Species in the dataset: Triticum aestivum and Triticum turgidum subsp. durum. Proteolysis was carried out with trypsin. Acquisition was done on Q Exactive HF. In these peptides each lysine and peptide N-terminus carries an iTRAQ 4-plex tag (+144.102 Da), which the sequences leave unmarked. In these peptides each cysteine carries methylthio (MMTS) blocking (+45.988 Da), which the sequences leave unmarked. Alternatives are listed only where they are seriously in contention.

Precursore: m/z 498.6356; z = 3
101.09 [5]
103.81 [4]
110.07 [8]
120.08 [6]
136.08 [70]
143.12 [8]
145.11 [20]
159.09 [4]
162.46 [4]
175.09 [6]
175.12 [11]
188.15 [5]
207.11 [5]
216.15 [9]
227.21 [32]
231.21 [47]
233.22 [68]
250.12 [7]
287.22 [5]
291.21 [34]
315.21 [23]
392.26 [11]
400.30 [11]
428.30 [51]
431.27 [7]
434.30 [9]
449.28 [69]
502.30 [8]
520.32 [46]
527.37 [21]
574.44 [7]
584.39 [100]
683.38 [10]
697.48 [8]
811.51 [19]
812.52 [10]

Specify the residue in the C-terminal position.
K, lysine.

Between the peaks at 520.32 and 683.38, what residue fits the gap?
The gap is 163.06, which matches tyrosine (Y), residue mass 163.06.

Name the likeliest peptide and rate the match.
1) AVLVGINYAGTK, almost certain, 99%

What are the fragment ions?
584.39 = b5, 136.08 = imm(Y), 449.28 = y3, 428.30 = b3, 520.32 = y4, 291.21 = y1, 315.21 = b2, 527.37 = b4, 145.11 = whole tag, 811.51 = b7, 392.26 = y2, 400.30 = a3, 683.38 = y5, 216.15 = b1, 697.48 = b6, 502.30 = y4-H2O, 431.27 = y3-H2O, 188.15 = a1, 287.22 = a2

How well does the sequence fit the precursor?
Compared with the calculated m/z (498.6358), the error amounts to -0.5 ppm.

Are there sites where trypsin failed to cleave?
Missed cleavages: none.